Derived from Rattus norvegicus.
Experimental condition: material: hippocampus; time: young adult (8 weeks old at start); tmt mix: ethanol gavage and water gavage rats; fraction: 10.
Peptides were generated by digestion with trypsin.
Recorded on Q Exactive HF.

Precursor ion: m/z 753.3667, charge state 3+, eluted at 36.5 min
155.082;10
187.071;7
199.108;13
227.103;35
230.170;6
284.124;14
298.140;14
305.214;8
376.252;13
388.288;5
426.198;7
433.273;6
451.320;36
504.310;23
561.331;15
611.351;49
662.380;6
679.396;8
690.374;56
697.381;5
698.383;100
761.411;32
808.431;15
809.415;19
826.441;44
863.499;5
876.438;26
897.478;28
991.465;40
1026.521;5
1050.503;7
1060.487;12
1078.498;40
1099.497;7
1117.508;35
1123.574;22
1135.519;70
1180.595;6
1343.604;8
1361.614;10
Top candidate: [+304.2071]-AGAGEADDSGPEAQSC[+57.0215]K[+304.2071] (99%)
Modified residues: a TMTpro tag on the N-terminus, carbamidomethylation on C16 and a TMTpro tag on K17
Theoretical neutral mass: 2257.0778 Da
Precursor error: +0.2 ppm
Intensity explained: 96%
Cleavages seen: 16 of 16
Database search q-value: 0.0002
Neutral mass: 2257.078 Da
Peak assignments:
mz,ion
155.082,internal GP
187.071,internal GE
199.108,internal PE-CO
227.103,internal PE
284.124,internal GPE
298.140,internal PEA
305.214,intact tag
376.252,b1
426.198,internal PEAQ
433.273,b2
451.320,y1
504.310,b3
561.331,b4
611.351,y2
662.380,a5
690.374,b5
698.383,y3
761.411,b6
808.431,y4-H2O
809.415,y4-NH3
826.441,y4
876.438,b7
897.478,y5
991.465,b8
1026.521,y6
1050.503,a9
1060.487,b9-H2O
1078.498,b9
1117.508,b10-H2O
1123.574,y7
1135.519,b10
1180.595,y8
1343.604,b12-H2O
1361.614,b12